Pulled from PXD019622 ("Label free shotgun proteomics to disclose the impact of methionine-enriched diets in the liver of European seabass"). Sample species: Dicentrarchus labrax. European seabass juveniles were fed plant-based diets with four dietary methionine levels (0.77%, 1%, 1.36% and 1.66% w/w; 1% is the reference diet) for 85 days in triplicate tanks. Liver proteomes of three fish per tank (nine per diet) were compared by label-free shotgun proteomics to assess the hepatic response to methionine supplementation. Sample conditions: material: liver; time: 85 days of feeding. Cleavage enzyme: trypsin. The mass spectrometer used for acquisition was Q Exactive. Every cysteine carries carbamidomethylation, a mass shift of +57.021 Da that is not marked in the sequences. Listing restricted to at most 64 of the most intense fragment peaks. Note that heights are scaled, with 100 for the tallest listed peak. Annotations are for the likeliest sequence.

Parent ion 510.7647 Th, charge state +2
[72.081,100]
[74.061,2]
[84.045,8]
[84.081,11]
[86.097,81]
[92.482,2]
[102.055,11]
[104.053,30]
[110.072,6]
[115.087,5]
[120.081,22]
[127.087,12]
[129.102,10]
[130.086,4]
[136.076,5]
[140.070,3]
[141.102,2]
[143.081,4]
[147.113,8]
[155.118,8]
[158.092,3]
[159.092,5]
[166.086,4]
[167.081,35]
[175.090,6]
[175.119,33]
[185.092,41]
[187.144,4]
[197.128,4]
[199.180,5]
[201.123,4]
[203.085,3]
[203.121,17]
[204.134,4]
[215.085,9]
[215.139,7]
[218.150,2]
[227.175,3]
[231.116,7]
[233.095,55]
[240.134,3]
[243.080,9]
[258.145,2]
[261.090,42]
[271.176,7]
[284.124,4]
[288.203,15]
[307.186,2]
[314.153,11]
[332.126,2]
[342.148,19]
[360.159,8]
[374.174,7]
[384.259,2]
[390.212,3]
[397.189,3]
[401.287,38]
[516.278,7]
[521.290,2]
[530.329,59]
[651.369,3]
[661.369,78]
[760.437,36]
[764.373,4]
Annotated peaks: 175.12 y1; 288.20 y2; 401.29 y3; 530.33 y4; 661.37 y5; 760.44 y6; 261.09 b2; 360.16 b3; 158.09 y1-NH3; 271.18 y2-NH3; 384.26 y3-NH3; 243.08 b2-H2O; 342.15 b3-H2O; 102.06 a1; 233.10 a2; 199.18 int(LI-CO); 203.12 int(MV-CO); 227.18 int(LI); 231.12 int(MV); 374.17 int(MEL); 72.08 imm(V); 84.05 imm(E-H2O); 86.10 imm(L/I); 104.05 imm(M)
Hits:
  EMVMELIR (prob. 99%)
Monoisotopic mass: 1019.5144 Da
Explained intensity: 71%
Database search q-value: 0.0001
Measured neutral mass: 1019.515 Da